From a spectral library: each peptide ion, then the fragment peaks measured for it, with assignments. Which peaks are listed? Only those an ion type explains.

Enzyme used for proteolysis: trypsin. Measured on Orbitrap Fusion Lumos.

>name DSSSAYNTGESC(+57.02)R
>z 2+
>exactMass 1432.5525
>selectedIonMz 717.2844
M/Z;rel_int [%];Annotation
359.118;17;b_4-H2O
422.180;17;y_3
608.246;37;y_5
709.292;36;y_6
806.307;17;y_7-NH3
823.330;80;y_7
986.394;100;y_8
1057.436;37;y_9
Reliability: very strong, 99%

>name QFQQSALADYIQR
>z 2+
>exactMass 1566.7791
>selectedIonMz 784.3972
M/Z;rel_int [%];Annotation
101.071;23;a_1
120.080;10;F immonium
175.119;20;y_1
248.139;26;a_2
257.124;10;int. QQ
258.123;26;b_2-H2O
259.106;18;b_2-NH3
276.133;21;b_2
286.151;11;y_2-NH3
303.176;13;y_2
386.180;15;b_3-H2O
387.165;41;b_3-NH3
404.192;19;b_3
416.259;8;y_3
515.225;9;b_4-NH3
579.324;75;y_4
637.830;8;y_11-H2O++
694.349;31;y_5
765.388;69;y_6
878.470;59;y_7
949.508;56;y_8
971.459;7;b_9-H2O
1018.528;6;y_9-H2O
1036.539;100;y_9
1146.591;6;y_10-H2O
1147.577;15;y_10-NH3
1164.597;56;y_10
1275.635;12;y_11-NH3
1292.655;42;y_11
Reliability: very strong, 99%